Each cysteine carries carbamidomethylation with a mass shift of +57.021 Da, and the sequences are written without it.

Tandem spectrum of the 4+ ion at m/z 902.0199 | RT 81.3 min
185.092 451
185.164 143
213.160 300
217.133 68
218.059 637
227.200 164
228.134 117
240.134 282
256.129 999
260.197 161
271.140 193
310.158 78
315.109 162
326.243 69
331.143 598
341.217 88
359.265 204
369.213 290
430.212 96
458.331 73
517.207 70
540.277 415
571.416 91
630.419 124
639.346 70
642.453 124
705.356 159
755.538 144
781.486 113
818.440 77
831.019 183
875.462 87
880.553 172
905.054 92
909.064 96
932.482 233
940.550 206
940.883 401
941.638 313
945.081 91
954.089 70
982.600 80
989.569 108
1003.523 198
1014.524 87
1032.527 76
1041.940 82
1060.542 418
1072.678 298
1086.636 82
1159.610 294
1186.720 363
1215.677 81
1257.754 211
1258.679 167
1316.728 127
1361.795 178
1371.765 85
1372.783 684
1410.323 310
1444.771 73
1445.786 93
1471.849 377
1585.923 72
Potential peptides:
1. (+42.01)-AAAINGVFPPTLQELVKKSKVLVVGAGGIGCEVLK (prob. 99%)
Elemental formula: C164H278N42O46S
Calculated mass: 3604.0426 Da
Mass error: +2.2 ppm
Bonds covered: 18 of 34
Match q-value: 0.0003
Source protein: SUMO-activating enzyme subunit (Uba2, Q7KJV6)
Precursor neutral mass: 3604.050 Da
Stretches of unproven order: A1-A2, N5-G6, P10-V21, G30-E32, L34-K35
Identified fragments:
256.129	b3
185.092	b2
1060.542	y11
540.277	b6
940.883	y27+++ isotope
1410.323	y27++
213.160	internal LV
1159.610	y12
369.213	b4
932.482	y9
940.550	y27+++
359.265	y3
1003.523	y10
271.140	internal NGV
1361.795	y26++
1258.679	y13
260.197	y2
705.356	y6
185.164	internal LV-CO
228.134	a3
989.569	y28+++
341.217	a4
875.462	y8
1371.765	y14
818.440	y7
639.346	b7
Probable second peptide in the scan: GCIVDANMSVLALVVLK/2 at m/z 901.50, with b2 218.059, b3 331.143, b4 430.212, y4 458.331, y5 571.416, y6 642.453, y7 755.538, y9 941.638, y10 1072.678, y11 1186.720, y12 1257.754, y13 1372.783, y14 1471.849

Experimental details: The sample material stems from Drosophila melanogaster. Recorded for this sample: material: ovary; extract: streptavidin-enriched biotinylated peptides. The proteins were cleaved with trypsin. Spectra were acquired by HCD fragmentation; the instrument was Orbitrap Eclipse.